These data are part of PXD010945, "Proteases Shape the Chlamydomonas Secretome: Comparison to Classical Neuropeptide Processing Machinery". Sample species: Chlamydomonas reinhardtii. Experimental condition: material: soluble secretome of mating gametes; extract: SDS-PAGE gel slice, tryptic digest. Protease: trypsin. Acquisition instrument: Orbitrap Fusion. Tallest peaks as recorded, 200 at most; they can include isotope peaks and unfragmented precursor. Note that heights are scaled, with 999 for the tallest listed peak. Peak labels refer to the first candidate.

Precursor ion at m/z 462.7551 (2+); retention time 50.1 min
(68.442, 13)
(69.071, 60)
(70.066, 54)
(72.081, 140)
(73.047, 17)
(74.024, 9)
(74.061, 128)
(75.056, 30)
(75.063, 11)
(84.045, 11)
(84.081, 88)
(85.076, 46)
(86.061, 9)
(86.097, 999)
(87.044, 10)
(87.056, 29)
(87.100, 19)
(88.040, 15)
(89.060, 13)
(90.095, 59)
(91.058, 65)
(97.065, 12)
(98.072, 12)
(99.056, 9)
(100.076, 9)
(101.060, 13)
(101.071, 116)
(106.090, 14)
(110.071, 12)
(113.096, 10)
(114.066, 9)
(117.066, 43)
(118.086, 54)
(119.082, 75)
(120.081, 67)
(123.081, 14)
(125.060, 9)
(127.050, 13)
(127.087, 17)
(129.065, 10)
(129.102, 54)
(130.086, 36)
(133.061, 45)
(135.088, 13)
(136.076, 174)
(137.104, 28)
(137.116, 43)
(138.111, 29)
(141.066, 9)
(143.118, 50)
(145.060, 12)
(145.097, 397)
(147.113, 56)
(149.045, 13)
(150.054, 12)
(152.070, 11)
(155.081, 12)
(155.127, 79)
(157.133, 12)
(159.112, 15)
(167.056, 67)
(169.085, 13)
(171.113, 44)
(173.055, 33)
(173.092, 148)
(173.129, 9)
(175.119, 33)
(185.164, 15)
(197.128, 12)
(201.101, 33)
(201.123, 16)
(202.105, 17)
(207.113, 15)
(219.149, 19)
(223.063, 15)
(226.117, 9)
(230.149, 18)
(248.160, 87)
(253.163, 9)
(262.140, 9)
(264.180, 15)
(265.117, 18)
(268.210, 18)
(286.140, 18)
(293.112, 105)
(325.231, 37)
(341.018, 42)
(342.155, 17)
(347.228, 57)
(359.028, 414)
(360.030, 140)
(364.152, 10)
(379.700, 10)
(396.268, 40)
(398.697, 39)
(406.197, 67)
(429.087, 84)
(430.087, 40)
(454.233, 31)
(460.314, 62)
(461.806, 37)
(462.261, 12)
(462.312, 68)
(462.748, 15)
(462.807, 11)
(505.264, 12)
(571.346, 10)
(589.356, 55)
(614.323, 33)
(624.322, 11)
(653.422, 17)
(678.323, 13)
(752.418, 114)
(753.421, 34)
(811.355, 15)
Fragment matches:
147.11	y1 +K
248.16	y2 +T
347.23	y3 +V
460.31	y4 +I
589.36	y5 +E
752.42	y6 +Y
173.09	b2 +TA
129.10	y1-H2O
130.09	y1-NH3
230.15	y2-H2O
571.35	y5-H2O
155.08	b2-H2O
74.06	a1
145.10	a2
173.13	VT-CO internal
201.12	VT internal
265.12	YE-CO internal
293.11	YE internal
364.15	AYE internal
406.20	YEI internal
505.26	YEIV internal
72.08	imm. V
84.05	imm. E-H2O
84.08	imm. K-NH3
86.10	imm. L/I
136.08	imm. Y
75.06	a1+i
87.10	imm. L/I+i
753.42	y6+i
Matches:
  TAYEIVTK: 0.99
Chemical formula: C42H69N9O14
Calculated monoisotopic mass: 923.4964 Da
Mass error: -0.8 ppm
Matched intensity: 51%
Bonds covered: 6 of 7
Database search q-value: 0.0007
Residues whose order the peaks leave open: T1-A2